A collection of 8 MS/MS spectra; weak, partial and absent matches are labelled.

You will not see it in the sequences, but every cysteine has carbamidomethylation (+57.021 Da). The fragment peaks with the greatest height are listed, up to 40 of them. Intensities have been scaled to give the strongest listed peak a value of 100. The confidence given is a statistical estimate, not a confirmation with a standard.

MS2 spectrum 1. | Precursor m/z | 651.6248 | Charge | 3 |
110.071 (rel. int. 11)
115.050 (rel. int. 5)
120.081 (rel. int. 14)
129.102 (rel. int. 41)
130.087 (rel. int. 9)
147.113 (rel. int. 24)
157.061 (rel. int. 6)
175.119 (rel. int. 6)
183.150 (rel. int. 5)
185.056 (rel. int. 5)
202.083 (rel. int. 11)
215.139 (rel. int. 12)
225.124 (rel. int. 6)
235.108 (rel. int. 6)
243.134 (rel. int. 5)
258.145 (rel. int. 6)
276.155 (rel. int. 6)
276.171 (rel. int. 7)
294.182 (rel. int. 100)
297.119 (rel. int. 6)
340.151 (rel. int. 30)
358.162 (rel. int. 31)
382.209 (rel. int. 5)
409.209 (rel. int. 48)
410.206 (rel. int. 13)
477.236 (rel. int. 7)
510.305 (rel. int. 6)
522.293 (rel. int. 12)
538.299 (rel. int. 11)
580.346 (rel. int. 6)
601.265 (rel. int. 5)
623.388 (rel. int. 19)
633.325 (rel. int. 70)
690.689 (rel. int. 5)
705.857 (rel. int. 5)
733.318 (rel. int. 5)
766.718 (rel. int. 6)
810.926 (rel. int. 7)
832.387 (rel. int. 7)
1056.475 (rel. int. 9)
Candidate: unidentified

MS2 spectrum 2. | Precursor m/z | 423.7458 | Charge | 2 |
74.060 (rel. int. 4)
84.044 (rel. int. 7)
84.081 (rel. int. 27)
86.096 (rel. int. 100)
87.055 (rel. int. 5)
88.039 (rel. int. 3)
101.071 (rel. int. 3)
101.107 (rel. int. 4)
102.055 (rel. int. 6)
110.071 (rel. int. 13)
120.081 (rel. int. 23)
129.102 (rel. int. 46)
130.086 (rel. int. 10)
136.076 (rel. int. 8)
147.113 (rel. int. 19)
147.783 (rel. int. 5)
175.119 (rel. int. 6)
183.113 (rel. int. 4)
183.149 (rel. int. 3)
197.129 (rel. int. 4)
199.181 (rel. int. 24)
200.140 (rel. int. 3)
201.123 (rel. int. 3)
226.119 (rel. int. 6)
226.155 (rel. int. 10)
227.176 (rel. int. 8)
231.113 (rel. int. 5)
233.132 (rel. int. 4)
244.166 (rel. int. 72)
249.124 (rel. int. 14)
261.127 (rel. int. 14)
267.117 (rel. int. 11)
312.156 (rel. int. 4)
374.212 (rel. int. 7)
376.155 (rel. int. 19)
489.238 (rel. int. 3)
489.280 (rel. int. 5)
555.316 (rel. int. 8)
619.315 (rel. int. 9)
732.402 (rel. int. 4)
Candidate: M(+15.99)LN(+0.98)IIPK with an M+1 precursor (secure, 99%)
Peak labels:
74.060 (rel. int. 4) = unassigned
84.044 (rel. int. 7) = unassigned
84.081 (rel. int. 27) = immonium K-NH3
86.096 (rel. int. 100) = immonium L/I
87.055 (rel. int. 5) = unassigned
88.039 (rel. int. 3) = unassigned
101.071 (rel. int. 3) = unassigned
101.107 (rel. int. 4) = immonium K
102.055 (rel. int. 6) = unassigned
110.071 (rel. int. 13) = unassigned
120.081 (rel. int. 23) = unassigned
129.102 (rel. int. 46) = y1-H2O
130.086 (rel. int. 10) = y1-NH3
136.076 (rel. int. 8) = unassigned
147.113 (rel. int. 19) = y1
147.783 (rel. int. 5) = unassigned
175.119 (rel. int. 6) = unassigned
183.113 (rel. int. 4) = unassigned
183.149 (rel. int. 3) = unassigned
197.129 (rel. int. 4) = b2-CH4SO
199.181 (rel. int. 24) = internal-II-CO
200.140 (rel. int. 3) = unassigned
201.123 (rel. int. 3) = unassigned
226.119 (rel. int. 6) = unassigned
226.155 (rel. int. 10) = y2-H2O
227.176 (rel. int. 8) = internal-II
231.113 (rel. int. 5) = unassigned
233.132 (rel. int. 4) = a2
244.166 (rel. int. 72) = y2
249.124 (rel. int. 14) = unassigned
261.127 (rel. int. 14) = b2
267.117 (rel. int. 11) = unassigned
312.156 (rel. int. 4) = b3-CH4SO
374.212 (rel. int. 7) = unassigned
376.155 (rel. int. 19) = b3
489.238 (rel. int. 3) = b4
489.280 (rel. int. 5) = unassigned
555.316 (rel. int. 8) = unassigned
619.315 (rel. int. 9) = unassigned
732.402 (rel. int. 4) = unassigned

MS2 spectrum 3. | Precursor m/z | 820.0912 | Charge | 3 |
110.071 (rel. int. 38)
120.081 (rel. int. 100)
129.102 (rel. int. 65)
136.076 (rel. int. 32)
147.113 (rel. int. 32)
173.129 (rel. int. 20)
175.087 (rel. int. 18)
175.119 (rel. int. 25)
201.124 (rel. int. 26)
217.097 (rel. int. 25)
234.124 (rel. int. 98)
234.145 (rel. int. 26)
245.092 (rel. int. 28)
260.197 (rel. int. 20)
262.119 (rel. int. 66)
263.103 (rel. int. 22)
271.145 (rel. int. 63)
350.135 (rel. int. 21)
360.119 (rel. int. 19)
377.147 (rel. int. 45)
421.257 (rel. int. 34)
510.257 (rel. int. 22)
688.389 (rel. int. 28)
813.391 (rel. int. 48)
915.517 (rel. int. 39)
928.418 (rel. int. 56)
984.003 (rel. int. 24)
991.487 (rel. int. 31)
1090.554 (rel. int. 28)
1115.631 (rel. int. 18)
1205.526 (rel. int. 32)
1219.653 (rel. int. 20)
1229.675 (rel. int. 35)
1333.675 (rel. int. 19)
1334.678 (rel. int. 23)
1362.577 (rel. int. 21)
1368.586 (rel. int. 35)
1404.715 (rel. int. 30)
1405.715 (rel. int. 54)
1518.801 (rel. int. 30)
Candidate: not identified

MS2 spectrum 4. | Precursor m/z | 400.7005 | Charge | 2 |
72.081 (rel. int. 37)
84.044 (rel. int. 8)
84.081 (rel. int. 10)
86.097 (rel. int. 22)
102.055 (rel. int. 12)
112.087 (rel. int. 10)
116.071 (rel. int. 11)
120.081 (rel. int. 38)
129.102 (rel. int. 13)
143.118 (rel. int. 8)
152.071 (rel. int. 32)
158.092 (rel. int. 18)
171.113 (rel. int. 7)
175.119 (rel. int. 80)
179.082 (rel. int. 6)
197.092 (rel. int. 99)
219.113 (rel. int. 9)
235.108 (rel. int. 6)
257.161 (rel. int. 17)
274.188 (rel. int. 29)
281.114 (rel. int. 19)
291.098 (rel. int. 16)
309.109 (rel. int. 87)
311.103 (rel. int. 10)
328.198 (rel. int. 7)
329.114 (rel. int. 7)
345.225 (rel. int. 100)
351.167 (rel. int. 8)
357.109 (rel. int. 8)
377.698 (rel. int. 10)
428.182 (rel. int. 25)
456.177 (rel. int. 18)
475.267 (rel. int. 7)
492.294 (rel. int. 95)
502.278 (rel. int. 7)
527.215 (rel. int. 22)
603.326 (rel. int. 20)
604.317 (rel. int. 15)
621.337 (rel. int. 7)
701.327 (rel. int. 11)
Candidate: (+42.01)-PGSN(+0.98)QVR (uncertain, 55%); else (+42.01)-PGSNQ(+0.98)VR (uncertain, 40%)
These differ only in where the modification sits.
Peak labels for the leading candidate:
72.081 (rel. int. 37) = immonium V
84.044 (rel. int. 8) = immonium Q-NH3
84.081 (rel. int. 10) = unassigned
86.097 (rel. int. 22) = unassigned
102.055 (rel. int. 12) = unassigned
112.087 (rel. int. 10) = immonium R-NH3
116.071 (rel. int. 11) = unassigned
120.081 (rel. int. 38) = unassigned
129.102 (rel. int. 13) = unassigned
143.118 (rel. int. 8) = unassigned
152.071 (rel. int. 32) = unassigned
158.092 (rel. int. 18) = y1-NH3
171.113 (rel. int. 7) = unassigned
175.119 (rel. int. 80) = y1
179.082 (rel. int. 6) = b2-H2O
197.092 (rel. int. 99) = b2
219.113 (rel. int. 9) = unassigned
235.108 (rel. int. 6) = unassigned
257.161 (rel. int. 17) = y2-NH3
274.188 (rel. int. 29) = y2
281.114 (rel. int. 19) = unassigned
291.098 (rel. int. 16) = unassigned
309.109 (rel. int. 87) = unassigned
311.103 (rel. int. 10) = unassigned
328.198 (rel. int. 7) = unassigned
329.114 (rel. int. 7) = unassigned
345.225 (rel. int. 100) = unassigned
351.167 (rel. int. 8) = unassigned
357.109 (rel. int. 8) = unassigned
377.698 (rel. int. 10) = unassigned
428.182 (rel. int. 25) = unassigned
456.177 (rel. int. 18) = unassigned
475.267 (rel. int. 7) = unassigned
492.294 (rel. int. 95) = unassigned
502.278 (rel. int. 7) = unassigned
527.215 (rel. int. 22) = b5
603.326 (rel. int. 20) = unassigned
604.317 (rel. int. 15) = unassigned
621.337 (rel. int. 7) = unassigned
701.327 (rel. int. 11) = unassigned

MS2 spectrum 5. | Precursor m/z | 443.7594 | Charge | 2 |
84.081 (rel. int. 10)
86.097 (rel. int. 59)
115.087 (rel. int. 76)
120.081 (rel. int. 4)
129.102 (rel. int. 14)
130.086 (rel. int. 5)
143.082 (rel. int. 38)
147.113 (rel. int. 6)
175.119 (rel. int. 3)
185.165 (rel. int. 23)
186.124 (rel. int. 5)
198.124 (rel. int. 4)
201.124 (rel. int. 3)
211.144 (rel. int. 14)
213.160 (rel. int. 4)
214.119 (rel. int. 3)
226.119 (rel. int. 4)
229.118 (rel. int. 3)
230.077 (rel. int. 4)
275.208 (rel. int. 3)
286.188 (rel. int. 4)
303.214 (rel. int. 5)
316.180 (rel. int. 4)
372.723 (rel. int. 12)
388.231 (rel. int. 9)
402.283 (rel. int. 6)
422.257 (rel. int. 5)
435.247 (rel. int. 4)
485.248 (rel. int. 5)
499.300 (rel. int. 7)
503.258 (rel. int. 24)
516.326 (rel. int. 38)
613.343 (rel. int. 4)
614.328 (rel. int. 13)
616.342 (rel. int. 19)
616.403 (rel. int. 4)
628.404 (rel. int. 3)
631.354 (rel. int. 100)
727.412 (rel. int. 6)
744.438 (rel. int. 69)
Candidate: (+42.01)-VIDNVRK with an M+1 precursor (probable, 90%)
Peak labels:
84.081 (rel. int. 10) = immonium K-NH3
86.097 (rel. int. 59) = immonium L/I
115.087 (rel. int. 76) = unassigned
120.081 (rel. int. 4) = unassigned
129.102 (rel. int. 14) = y1-H2O
130.086 (rel. int. 5) = y1-NH3
143.082 (rel. int. 38) = unassigned
147.113 (rel. int. 6) = y1
175.119 (rel. int. 3) = unassigned
185.165 (rel. int. 23) = unassigned
186.124 (rel. int. 5) = internal-NV-CO
198.124 (rel. int. 4) = unassigned
201.124 (rel. int. 3) = internal-ID-CO
211.144 (rel. int. 14) = unassigned
213.160 (rel. int. 4) = unassigned
214.119 (rel. int. 3) = internal-NV
226.119 (rel. int. 4) = unassigned
229.118 (rel. int. 3) = internal-ID
230.077 (rel. int. 4) = internal-DN
275.208 (rel. int. 3) = unassigned
286.188 (rel. int. 4) = y2-NH3
303.214 (rel. int. 5) = y2
316.180 (rel. int. 4) = y5++
372.723 (rel. int. 12) = y6++
388.231 (rel. int. 9) = unassigned
402.283 (rel. int. 6) = y3
422.257 (rel. int. 5) = unassigned
435.247 (rel. int. 4) = unassigned
485.248 (rel. int. 5) = internal-DNVR
499.300 (rel. int. 7) = y4-NH3
503.258 (rel. int. 24) = unassigned
516.326 (rel. int. 38) = y4
613.343 (rel. int. 4) = y5-H2O
614.328 (rel. int. 13) = y5-NH3
616.342 (rel. int. 19) = unassigned
616.403 (rel. int. 4) = unassigned
628.404 (rel. int. 3) = unassigned
631.354 (rel. int. 100) = y5
727.412 (rel. int. 6) = y6-NH3
744.438 (rel. int. 69) = y6

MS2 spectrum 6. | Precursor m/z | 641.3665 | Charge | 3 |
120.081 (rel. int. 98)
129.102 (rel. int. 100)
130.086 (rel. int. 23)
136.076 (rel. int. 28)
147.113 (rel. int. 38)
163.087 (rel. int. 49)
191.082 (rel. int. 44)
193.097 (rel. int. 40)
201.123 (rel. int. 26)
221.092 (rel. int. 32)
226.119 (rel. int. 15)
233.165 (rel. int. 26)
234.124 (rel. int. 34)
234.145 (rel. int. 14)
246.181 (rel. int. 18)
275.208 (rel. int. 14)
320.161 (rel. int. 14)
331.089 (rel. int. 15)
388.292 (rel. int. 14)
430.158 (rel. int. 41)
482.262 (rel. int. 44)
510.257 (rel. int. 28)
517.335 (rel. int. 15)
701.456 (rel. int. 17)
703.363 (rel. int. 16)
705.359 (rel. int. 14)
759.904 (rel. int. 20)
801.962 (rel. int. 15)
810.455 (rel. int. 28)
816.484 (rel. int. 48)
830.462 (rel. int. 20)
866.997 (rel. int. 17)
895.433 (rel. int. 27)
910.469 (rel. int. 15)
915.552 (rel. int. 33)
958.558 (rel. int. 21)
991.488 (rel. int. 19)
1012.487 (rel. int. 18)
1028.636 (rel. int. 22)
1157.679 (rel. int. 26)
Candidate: (+42.01)-FIGYNKEIVDAIELKK (probable, 90%)
Peak labels:
120.081 (rel. int. 98) = immonium F
129.102 (rel. int. 100) = y1-H2O
130.086 (rel. int. 23) = y1-NH3
136.076 (rel. int. 28) = immonium Y
147.113 (rel. int. 38) = y1
163.087 (rel. int. 49) = unassigned
191.082 (rel. int. 44) = unassigned
193.097 (rel. int. 40) = unassigned
201.123 (rel. int. 26) = unassigned
221.092 (rel. int. 32) = unassigned
226.119 (rel. int. 15) = unassigned
233.165 (rel. int. 26) = unassigned
234.124 (rel. int. 34) = unassigned
234.145 (rel. int. 14) = unassigned
246.181 (rel. int. 18) = unassigned
275.208 (rel. int. 14) = y2
320.161 (rel. int. 14) = unassigned
331.089 (rel. int. 15) = unassigned
388.292 (rel. int. 14) = y3
430.158 (rel. int. 41) = unassigned
482.262 (rel. int. 44) = unassigned
510.257 (rel. int. 28) = unassigned
517.335 (rel. int. 15) = y4
701.456 (rel. int. 17) = y6
703.363 (rel. int. 16) = unassigned
705.359 (rel. int. 14) = unassigned
759.904 (rel. int. 20) = unassigned
801.962 (rel. int. 15) = unassigned
810.455 (rel. int. 28) = y14++
816.484 (rel. int. 48) = y7
830.462 (rel. int. 20) = unassigned
866.997 (rel. int. 17) = y15++
895.433 (rel. int. 27) = unassigned
910.469 (rel. int. 15) = unassigned
915.552 (rel. int. 33) = y8
958.558 (rel. int. 21) = unassigned
991.488 (rel. int. 19) = unassigned
1012.487 (rel. int. 18) = unassigned
1028.636 (rel. int. 22) = y9
1157.679 (rel. int. 26) = y10

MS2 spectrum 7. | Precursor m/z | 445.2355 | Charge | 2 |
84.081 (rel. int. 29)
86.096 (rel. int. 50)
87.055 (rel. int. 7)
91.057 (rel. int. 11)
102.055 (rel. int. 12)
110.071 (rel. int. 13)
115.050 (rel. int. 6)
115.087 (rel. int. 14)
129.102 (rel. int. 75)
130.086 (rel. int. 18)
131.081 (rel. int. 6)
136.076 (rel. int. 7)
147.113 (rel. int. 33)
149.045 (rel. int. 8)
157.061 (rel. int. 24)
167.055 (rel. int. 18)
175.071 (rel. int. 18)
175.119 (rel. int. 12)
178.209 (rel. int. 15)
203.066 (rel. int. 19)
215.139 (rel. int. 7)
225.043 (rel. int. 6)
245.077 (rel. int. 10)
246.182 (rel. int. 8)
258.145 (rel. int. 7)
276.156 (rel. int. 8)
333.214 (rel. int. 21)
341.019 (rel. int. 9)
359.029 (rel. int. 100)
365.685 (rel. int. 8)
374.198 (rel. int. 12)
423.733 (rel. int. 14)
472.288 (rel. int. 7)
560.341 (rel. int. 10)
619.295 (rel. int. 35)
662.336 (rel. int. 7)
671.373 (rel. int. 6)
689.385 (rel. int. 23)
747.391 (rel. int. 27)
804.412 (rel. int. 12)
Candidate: (+42.01)-VKDEVEK with an M+1 precursor (probable, 90%)
Peak labels:
84.081 (rel. int. 29) = immonium K-NH3
86.096 (rel. int. 50) = unassigned
87.055 (rel. int. 7) = unassigned
91.057 (rel. int. 11) = unassigned
102.055 (rel. int. 12) = immonium E
110.071 (rel. int. 13) = unassigned
115.050 (rel. int. 6) = unassigned
115.087 (rel. int. 14) = unassigned
129.102 (rel. int. 75) = y1-H2O
130.086 (rel. int. 18) = y1-NH3
131.081 (rel. int. 6) = unassigned
136.076 (rel. int. 7) = unassigned
147.113 (rel. int. 33) = y1
149.045 (rel. int. 8) = unassigned
157.061 (rel. int. 24) = unassigned
167.055 (rel. int. 18) = unassigned
175.071 (rel. int. 18) = unassigned
175.119 (rel. int. 12) = unassigned
178.209 (rel. int. 15) = unassigned
203.066 (rel. int. 19) = unassigned
215.139 (rel. int. 7) = unassigned
225.043 (rel. int. 6) = unassigned
245.077 (rel. int. 10) = unassigned
246.182 (rel. int. 8) = unassigned
258.145 (rel. int. 7) = y2-H2O
276.156 (rel. int. 8) = y2
333.214 (rel. int. 21) = unassigned
341.019 (rel. int. 9) = unassigned
359.029 (rel. int. 100) = unassigned
365.685 (rel. int. 8) = y6-NH3++
374.198 (rel. int. 12) = y6++
423.733 (rel. int. 14) = unassigned
472.288 (rel. int. 7) = unassigned
560.341 (rel. int. 10) = unassigned
619.295 (rel. int. 35) = y5
662.336 (rel. int. 7) = unassigned
671.373 (rel. int. 6) = unassigned
689.385 (rel. int. 23) = unassigned
747.391 (rel. int. 27) = y6
804.412 (rel. int. 12) = unassigned

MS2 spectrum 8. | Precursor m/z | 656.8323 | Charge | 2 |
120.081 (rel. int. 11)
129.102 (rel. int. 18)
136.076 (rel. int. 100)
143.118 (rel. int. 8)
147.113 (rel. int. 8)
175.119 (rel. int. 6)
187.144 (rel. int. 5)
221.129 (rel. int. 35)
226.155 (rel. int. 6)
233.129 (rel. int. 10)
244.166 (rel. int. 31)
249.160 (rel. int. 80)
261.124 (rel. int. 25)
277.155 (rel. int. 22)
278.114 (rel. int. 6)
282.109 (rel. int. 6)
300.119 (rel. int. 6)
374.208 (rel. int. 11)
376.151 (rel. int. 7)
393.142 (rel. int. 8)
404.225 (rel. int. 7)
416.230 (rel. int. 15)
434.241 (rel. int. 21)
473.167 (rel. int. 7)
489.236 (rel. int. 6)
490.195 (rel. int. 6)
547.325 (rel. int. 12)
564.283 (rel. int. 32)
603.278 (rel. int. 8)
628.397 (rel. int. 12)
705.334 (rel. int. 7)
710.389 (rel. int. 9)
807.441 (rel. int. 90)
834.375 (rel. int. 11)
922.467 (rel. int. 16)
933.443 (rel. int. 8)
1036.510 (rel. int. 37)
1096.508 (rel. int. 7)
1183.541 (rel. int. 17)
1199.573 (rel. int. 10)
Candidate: no peptide assigned

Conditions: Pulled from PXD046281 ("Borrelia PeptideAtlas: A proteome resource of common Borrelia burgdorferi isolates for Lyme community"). The biological source of the sample is Borreliella burgdorferi. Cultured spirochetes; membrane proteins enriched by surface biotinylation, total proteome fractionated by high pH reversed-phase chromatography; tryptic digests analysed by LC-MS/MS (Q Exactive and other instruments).